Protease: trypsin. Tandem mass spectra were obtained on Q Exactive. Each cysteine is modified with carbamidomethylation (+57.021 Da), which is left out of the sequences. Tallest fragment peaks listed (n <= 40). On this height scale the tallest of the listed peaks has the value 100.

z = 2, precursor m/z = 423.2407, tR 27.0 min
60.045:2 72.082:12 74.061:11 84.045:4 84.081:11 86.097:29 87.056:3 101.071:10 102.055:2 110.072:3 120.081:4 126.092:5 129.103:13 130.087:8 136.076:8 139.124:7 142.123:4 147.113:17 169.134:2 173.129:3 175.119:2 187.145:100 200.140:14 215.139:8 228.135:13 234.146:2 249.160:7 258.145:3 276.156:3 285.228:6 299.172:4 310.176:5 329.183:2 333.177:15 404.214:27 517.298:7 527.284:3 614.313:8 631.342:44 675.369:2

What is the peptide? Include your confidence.
1. TINIAGEK | 99%

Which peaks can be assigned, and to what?
a1 = 74.061; imm. E-H2O = 84.045; imm. K-NH3 = 84.081; imm. L/I = 86.097; imm. N = 87.056; imm. E = 102.055; y1-H2O = 129.103; y1-NH3 = 130.087; y1 = 147.113; a2 = 187.145; int IN-CO = 200.140; b2 = 215.139; int IN = 228.135; y2-H2O = 258.145; y2 = 276.156; int NIA = 299.172; b3 = 329.183; y3 = 333.177; y4 = 404.214; y5 = 517.298; y6-NH3 = 614.313; y6 = 631.342